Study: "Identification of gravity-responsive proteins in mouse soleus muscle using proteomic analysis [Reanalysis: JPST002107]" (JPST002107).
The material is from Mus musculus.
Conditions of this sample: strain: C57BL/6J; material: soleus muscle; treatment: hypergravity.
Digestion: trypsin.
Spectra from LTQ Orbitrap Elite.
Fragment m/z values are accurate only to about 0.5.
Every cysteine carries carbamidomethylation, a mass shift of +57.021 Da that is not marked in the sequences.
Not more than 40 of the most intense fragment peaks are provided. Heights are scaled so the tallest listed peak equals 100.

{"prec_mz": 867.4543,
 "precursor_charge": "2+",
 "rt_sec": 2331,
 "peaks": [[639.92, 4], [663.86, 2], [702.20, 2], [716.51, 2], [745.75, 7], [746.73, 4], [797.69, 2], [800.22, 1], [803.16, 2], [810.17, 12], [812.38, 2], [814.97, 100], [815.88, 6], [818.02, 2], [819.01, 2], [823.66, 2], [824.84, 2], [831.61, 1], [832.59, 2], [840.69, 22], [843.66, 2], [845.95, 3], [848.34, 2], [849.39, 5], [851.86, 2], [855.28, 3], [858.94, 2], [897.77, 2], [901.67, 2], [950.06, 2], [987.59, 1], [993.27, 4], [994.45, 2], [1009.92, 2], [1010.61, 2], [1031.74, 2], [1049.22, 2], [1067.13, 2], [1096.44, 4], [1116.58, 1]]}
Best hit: not identified